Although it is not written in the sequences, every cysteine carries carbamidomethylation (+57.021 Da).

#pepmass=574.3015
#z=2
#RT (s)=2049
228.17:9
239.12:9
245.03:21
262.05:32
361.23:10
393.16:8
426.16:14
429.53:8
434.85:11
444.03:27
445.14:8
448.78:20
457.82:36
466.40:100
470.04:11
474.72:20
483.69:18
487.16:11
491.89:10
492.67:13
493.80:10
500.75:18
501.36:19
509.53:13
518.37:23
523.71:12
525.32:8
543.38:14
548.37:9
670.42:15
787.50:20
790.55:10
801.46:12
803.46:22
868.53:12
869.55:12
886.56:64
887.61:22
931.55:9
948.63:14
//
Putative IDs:
- TDKKNSLVNE (99%)
Matched intensity: 41%
Backbone bonds with an ion: 4 of 9
Source protein: Uncharacterized protein C3D6.13c (SPBC3D6.13c, P87178)
Residues: 551-560
Species: Schizosaccharomyces pombe
Order not fixed by the main ion series: T1-D2, K4-L7, N9-E10
Ion assignments: 262.05 y2 +NE; 361.23 y3 +V; 803.46 y7; 931.55 y8 +K; 466.40 y8++; 787.50 b7; 886.56 b8 +V; 868.53 b8-H2O; 869.55 b8-NH3; 887.61 b8 13C

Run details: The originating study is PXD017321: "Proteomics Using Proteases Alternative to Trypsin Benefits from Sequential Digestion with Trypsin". The biological source of the sample is Schizosaccharomyces pombe OY26. The sample: strain: oy26; material: whole cell lysate; extract: in-gel digest with GluC. Digestion of the proteins employed Glu-C. Setup: LTQ Orbitrap Elite, CID. Fragment tolerance: 0.5 m/z.